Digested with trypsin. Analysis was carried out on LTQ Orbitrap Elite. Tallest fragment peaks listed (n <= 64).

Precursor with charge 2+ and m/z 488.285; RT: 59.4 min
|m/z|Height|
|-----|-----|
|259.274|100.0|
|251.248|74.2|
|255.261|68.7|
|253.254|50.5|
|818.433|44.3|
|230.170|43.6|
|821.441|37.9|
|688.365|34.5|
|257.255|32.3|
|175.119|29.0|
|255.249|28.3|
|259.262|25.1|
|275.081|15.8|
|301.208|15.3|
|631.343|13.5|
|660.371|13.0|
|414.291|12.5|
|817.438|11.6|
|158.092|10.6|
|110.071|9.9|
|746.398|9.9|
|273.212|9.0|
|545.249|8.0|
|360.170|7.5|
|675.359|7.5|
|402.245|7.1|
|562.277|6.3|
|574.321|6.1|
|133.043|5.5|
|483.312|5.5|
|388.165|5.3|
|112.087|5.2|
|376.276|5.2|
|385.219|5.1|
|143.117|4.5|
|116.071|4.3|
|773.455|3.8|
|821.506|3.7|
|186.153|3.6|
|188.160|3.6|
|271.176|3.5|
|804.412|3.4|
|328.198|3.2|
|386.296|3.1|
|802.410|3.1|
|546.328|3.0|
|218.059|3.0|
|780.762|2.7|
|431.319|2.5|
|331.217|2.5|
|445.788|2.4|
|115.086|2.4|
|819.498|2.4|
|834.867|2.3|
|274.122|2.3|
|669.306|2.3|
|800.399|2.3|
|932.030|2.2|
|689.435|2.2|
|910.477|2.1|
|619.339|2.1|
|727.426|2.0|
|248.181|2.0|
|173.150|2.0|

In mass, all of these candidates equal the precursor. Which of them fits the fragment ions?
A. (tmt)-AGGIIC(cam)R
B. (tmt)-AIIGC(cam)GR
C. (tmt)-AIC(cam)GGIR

Final answer: C, (tmt)-AIC(cam)GGIR. Counting the matched b and y ions gives 3 for A, 5 for B and 9 for C.

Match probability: 0.99
Peaks accounted for:
112.087: Imm-R-17
133.043: Imm-C(cam)
158.092: y1-17
175.119: y1
230.170: tag ion
271.176: y2-17
273.212: a1
275.081: int. C(cam)GG
301.208: b1
328.198: y3-17
385.219: y4-17
386.296: a2
388.165: int. IC(cam)GG
402.245: y4
414.291: b2
545.249: y5-17
546.328: a3
562.277: y5
574.321: b3
631.343: b4
660.371: a5
675.359: y6
688.365: b5